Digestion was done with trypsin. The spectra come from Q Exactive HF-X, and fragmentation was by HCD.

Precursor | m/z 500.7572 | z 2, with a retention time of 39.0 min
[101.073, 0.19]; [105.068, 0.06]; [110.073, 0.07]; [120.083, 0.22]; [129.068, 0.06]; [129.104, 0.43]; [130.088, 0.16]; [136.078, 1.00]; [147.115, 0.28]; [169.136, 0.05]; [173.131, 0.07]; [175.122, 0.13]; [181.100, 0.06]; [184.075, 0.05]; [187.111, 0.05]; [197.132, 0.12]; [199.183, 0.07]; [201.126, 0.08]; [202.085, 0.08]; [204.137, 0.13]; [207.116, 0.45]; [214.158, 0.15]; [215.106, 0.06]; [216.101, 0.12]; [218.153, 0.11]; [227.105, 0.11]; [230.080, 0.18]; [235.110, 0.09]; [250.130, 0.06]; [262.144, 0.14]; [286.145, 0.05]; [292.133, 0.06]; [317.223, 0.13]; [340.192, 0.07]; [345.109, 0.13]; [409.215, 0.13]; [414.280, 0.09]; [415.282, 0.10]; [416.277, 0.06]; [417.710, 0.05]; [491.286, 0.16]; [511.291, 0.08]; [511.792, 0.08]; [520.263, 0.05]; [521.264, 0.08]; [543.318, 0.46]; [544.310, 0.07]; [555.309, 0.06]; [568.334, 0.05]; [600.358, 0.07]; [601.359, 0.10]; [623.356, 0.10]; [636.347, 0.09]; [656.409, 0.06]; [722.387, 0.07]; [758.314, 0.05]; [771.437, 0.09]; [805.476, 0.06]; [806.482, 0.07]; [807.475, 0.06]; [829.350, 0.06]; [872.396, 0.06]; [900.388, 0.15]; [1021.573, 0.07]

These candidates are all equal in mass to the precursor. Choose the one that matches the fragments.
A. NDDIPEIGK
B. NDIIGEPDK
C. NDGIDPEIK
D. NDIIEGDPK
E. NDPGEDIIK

Answer A: NDDIPEIGK.

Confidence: confident, 99%
Annotation:
  129.104 y1-H2O+
  130.088 y1-NH3+
  147.115 y1+
  187.111 y2-NH3+
  202.085 a2+
  204.137 y2+
  230.080 b2+
  317.223 y3+
  340.192 int IPE
  345.109 b3+
  543.318 y5+
  656.409 y6+
  771.437 y7+